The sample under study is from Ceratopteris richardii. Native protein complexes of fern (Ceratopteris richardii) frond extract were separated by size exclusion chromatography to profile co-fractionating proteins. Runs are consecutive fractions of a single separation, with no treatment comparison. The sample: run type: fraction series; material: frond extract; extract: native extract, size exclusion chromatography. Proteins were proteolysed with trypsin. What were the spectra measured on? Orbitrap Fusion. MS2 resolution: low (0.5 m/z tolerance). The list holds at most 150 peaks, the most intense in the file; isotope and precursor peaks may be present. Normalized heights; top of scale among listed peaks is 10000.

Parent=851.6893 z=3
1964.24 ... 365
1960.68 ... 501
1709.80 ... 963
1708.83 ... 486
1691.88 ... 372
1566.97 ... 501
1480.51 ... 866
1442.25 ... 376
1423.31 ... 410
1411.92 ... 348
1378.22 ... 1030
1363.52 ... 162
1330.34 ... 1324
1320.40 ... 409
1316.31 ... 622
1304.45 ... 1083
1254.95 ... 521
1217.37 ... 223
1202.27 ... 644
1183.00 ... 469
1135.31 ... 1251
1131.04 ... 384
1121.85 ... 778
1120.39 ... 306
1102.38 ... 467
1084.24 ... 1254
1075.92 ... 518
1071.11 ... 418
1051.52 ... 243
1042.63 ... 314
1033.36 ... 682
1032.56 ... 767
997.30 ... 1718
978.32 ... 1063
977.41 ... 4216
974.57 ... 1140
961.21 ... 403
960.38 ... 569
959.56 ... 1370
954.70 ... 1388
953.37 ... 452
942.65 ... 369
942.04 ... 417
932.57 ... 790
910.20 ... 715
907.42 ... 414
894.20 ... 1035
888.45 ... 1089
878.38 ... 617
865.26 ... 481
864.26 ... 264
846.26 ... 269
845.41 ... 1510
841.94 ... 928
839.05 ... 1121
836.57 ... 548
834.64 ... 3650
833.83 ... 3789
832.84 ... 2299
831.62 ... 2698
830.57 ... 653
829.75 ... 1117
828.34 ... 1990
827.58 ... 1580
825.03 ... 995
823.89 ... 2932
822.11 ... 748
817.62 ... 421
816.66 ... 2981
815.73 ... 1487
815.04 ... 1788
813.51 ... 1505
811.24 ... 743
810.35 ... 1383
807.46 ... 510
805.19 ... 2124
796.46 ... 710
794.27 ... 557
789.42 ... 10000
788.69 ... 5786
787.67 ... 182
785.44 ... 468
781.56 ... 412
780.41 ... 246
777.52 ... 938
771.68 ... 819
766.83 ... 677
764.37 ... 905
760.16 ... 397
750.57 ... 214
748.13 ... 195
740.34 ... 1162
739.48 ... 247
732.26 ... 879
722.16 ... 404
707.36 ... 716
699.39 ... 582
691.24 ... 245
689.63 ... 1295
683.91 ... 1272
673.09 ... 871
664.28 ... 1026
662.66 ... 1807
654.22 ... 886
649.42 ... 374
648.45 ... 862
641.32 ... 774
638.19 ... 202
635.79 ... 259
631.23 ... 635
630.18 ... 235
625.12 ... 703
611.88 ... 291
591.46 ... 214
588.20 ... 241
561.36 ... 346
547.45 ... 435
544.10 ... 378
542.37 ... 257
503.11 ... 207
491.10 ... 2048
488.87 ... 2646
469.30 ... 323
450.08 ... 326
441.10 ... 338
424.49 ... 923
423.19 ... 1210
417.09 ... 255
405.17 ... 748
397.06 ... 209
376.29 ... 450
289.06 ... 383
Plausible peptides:
- GTESDASSELPTEM(ox)QEPQEDSNR: very strong
Modified residues: oxidation on M14 | Share of listed intensity explained: 22% | Cleavages seen: 14 of 22 | Species: Ceratopteris richardii | Neutral mass: 2552.046 Da | Residues the ladder does not order: G1-A6, S8-E9, Q18-E19, N22-R23
Annotated peaks:
y2	289.06
y3	376.29
y4	491.10
y6	748.13
y7^2	423.19
y8	974.57
y9	1102.38
y11^2	689.63
y12^2	740.34
y13^2	788.69
y16^2	953.37
y17^2	997.30
b6	561.36
b7	648.45
b9	864.26
b10	977.41
b13	1304.45
b16	1708.83
y7-NH3	828.34
y7 or y14^2	845.41
b7 isotope	649.42
b10 isotope	978.32